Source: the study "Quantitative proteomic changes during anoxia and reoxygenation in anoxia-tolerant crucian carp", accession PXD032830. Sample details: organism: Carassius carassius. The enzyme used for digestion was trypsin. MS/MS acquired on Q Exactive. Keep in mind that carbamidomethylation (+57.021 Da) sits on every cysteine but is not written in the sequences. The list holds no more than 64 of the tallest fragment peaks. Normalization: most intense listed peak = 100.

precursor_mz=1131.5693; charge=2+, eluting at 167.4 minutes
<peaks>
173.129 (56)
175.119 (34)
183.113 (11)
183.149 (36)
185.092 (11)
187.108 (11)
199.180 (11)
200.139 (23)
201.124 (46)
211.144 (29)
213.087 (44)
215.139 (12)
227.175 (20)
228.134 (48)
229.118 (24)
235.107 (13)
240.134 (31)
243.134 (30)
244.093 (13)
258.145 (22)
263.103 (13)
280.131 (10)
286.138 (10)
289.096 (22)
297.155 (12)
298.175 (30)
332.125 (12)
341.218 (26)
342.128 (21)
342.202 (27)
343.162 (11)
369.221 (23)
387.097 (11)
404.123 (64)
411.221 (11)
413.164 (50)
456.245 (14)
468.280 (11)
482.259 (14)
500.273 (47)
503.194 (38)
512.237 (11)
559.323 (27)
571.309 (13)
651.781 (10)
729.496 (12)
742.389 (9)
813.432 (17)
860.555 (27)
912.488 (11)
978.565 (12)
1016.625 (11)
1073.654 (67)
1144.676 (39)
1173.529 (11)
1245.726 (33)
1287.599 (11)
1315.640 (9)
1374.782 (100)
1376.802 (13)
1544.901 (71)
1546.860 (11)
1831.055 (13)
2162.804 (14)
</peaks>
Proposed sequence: IEKELEAVCQDVLNLLDNF (very likely)
Modifications: only the fixed ones
Chemical formula: C99H160N24O34S
Calculated monoisotopic mass: 2261.1249 Da
Precursor error: -0.4 ppm
Explained intensity: 11%
Cleavages seen: 7 of 18
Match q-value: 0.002
Termini: one end was not made by the enzyme
Fragment assignments:
280.131 y2
243.134 b2
500.273 b4
742.389 b6
813.432 b7
912.488 b8
1315.640 b11
263.103 y2-NH3
482.259 b4-H2O
215.139 a2